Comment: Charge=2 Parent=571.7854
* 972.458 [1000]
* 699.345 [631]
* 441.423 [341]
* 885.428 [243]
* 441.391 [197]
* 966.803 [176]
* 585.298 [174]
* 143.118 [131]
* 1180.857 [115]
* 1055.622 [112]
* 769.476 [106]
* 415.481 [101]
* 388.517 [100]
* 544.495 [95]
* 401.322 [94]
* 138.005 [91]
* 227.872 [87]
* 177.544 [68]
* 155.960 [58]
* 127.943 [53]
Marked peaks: 585.298 = y4; 699.345 = y5 +N; 885.428 = y6 +W; 972.458 = y7 +S; 143.118 = a2
Match: GLSWNFYQK
Conf.: 0.99
Modified residues: none
Formula: C55H75N13O14
Explained intensity: 55%

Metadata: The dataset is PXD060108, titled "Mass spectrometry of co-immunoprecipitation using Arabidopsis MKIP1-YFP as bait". The sample originates from Arabidopsis thaliana. The peptides result from digestion with trypsin. Data were collected on Q Exactive. Processing: isotope clusters collapsed and converted to charge 1; other peaks left as measured.